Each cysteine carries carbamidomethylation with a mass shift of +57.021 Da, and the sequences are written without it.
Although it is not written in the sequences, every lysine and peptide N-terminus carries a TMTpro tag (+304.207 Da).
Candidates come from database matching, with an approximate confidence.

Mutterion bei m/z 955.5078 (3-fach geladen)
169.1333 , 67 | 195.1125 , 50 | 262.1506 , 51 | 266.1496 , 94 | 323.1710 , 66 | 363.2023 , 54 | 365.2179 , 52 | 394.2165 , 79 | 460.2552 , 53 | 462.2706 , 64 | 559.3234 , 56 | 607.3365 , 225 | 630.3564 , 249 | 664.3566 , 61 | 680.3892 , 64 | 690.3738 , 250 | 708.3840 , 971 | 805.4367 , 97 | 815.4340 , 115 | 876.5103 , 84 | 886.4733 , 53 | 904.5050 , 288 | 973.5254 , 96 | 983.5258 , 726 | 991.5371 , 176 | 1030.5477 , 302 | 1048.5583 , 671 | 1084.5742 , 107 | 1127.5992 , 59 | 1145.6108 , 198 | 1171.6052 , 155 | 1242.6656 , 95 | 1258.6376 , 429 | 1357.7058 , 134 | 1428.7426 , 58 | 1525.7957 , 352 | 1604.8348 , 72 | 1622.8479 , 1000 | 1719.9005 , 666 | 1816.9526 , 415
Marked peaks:
262.1506 y2
630.3564 y6
815.4340 y8
886.4733 y9
983.5258 y10
1084.5742 y11
1171.6052 y12
1258.6376 y13
1357.7058 y14
1428.7426 y15
1525.7957 y16
1622.8479 y17
1719.9005 y18
1816.9526 y19
1030.5477 y22²⁺
607.3365 b4
708.3840 b5
805.4367 b6
904.5050 b7
991.5371 b8
1048.5583 b9
1145.6108 b10
1242.6656 b11
1604.8348 y17-H2O
690.3738 b5-H2O
973.5254 b8-H2O
1127.5992 b10-H2O
680.3892 a5
876.5103 a7
195.1125 PP internal
266.1496 PPA internal
363.2023 PPPA internal
365.2179 PPAV internal
460.2552 PPPPA internal
462.2706 PPPAV internal
559.3234 PPPPAV internal
Leading candidate: SSGATPVSGPPPPAVSSTPAGQPTAVSR
Conf.: 0.99
Could also be: nothing close
Mods: only the fixed ones | Precursor error: +0.5 ppm | Matched intensity: 97% | Cleavages seen: 19 of 27 | Organism: Rattus norvegicus | Observed mass: 2863.502 Da | Residues the ladder does not order: S1-A4, G21-Q22, P23-V26, S27-R28

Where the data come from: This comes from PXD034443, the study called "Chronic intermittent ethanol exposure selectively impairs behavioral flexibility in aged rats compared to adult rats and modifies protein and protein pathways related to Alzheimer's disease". Sampled organism(s): Rattus norvegicus. The sample: material: hippocampus; time: aged (70 weeks old at start); tmt mix: ethanol gavage and water gavage rats; fraction: 22. Digestion was done with trypsin. For these measurements the instrument was Q Exactive HF.